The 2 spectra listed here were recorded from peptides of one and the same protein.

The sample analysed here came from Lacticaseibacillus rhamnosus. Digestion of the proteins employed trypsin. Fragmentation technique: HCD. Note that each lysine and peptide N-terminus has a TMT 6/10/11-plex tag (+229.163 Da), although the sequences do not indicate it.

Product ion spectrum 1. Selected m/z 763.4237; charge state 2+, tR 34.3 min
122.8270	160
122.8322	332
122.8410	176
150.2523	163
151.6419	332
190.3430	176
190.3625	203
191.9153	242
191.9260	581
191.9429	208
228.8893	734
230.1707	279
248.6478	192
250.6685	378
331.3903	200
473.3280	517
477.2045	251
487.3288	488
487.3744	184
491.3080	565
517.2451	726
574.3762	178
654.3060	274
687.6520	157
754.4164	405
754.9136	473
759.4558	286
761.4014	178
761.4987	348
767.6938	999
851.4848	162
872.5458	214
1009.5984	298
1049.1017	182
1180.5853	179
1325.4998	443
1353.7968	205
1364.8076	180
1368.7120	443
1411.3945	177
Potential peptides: {"GDDHIANTPK": "near certain"}
Labelled peaks: 230.1707 is intact tag | 473.3280 is y2 | 517.2451 is b3 | 574.3762 is y3 | 654.3060 is b4 | 754.4164 is p-H2O^2 | 754.9136 is p-NH3^2 | 759.4558 is y5 | 872.5458 is y6 | 1009.5984 is y7

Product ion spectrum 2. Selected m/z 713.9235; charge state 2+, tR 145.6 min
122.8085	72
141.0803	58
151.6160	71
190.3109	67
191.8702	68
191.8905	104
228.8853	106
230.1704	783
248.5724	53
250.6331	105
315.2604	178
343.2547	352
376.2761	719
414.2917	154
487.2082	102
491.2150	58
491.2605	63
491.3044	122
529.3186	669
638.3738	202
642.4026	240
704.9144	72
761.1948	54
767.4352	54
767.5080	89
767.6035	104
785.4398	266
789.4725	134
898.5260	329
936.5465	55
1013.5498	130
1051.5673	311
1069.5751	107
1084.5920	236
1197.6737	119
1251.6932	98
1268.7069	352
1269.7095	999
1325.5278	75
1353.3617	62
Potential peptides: {"LADIFFDK": "near certain"}
Labelled peaks: 230.1704 is intact tag | 315.2604 is a1 | 343.2547 is b1 | 376.2761 is y1 | 414.2917 is b2 | 491.3044 is y2 | 529.3186 is b3 | 638.3738 is y3 | 642.4026 is b4 | 704.9144 is p-H2O^2 | 767.4352 is y4-H2O | 785.4398 is y4 | 789.4725 is b5 | 898.5260 is y5 | 936.5465 is b6 | 1013.5498 is y6 | 1051.5673 is b7 | 1084.5920 is y7

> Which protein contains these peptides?
Glutamate--tRNA ligase (gltX, A0AAP8IY40).

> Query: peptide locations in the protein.
GDDHIANTPK (221-230), LADIFFDK (393-400).

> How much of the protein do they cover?
Coverage 4% (18/497 residues).